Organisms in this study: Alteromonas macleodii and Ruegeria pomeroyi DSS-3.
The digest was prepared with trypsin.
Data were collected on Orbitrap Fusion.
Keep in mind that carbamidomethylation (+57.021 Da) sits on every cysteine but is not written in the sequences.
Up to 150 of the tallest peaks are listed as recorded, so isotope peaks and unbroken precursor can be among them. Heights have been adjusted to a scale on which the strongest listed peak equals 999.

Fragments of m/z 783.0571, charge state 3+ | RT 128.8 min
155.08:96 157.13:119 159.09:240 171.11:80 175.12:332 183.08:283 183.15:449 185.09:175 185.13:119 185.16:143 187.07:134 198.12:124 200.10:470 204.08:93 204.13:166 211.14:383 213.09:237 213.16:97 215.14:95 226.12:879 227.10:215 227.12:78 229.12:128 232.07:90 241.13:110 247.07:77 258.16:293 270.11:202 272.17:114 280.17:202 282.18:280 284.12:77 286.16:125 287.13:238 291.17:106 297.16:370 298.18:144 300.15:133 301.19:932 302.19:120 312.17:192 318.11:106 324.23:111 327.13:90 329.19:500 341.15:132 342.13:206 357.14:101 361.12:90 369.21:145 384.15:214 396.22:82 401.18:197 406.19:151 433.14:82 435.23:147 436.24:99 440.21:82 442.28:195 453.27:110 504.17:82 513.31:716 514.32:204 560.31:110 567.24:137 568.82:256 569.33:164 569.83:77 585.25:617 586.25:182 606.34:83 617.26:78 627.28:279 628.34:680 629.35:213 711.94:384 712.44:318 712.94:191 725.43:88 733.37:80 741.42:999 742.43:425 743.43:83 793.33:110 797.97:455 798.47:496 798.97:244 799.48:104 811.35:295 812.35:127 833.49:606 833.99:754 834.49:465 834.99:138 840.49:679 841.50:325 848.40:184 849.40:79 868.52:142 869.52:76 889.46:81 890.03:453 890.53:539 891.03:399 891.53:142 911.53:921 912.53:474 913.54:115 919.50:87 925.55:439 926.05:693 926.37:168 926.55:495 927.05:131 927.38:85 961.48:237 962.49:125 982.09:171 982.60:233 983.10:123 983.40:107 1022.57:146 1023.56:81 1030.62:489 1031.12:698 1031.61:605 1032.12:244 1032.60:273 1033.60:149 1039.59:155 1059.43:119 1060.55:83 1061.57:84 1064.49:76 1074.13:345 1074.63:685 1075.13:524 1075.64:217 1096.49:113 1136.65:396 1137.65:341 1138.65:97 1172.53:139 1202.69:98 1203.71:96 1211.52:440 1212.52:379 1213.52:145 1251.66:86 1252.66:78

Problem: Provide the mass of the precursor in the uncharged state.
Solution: 2346.149 Da = 3 × (m/z − 1.00728).

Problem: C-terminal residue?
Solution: Arginine, written R.

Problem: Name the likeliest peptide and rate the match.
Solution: WVDPEPDGSLDPQAVLDAIGPR (0.99)

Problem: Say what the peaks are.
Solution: 175.12 = y1 +R, 272.17 = y2 +P, 329.19 = y3 +G, 442.28 = y4 +I, 513.31 = y5 +A, 628.34 = y6 +D, 741.42 = y7 +L, 840.49 = y8 +V, 911.53 = y9 +A, 1039.59 = y10 +Q, 1136.65 = y11 +P, 568.82 = y11++, 1251.66 = y12 +D, 286.16 = b2 +WV, 401.18 = b3 +D, 627.28 = b5 +PE, 983.40 = b9, 1096.49 = b10 +L, 1211.52 = b11 +D, 312.17 = y3-NH3, 1022.57 = y10-NH3, 560.31 = y11-NH3++, 258.16 = a2, 270.11 = internal-PDG, 297.16 = internal-PQA, 300.15 = internal-LDA, 341.15 = internal-DPQ, 342.13 = internal-DPE, 357.14 = internal-PDGS, 396.22 = internal-PQAV, 585.25 = internal-PDGSLD, 159.09 = imm W, 514.32 = y5 M+1, 569.33 = y11++ M+1, 569.83 = y11++ M+2, 586.25 = internal-PDGSLD M+1, 629.35 = y6 M+1, 742.43 = y7 M+1, 743.43 = y7 M+2, 841.50 = y8 M+1, 912.53 = y9 M+1, 913.54 = y9 M+2, 1137.65 = y11 M+1, 1138.65 = y11 M+2, 1212.52 = b11 M+1, 1213.52 = b11 M+2, 1252.66 = y12 M+1

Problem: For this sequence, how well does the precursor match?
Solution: +0.1 ppm, based on a calculated m/z of 783.0570.

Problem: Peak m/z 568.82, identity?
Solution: Ion: y11++. m/z: 568.82. Corresponds to the last 11 residues (PQAVLDAIGPR), charge 2+.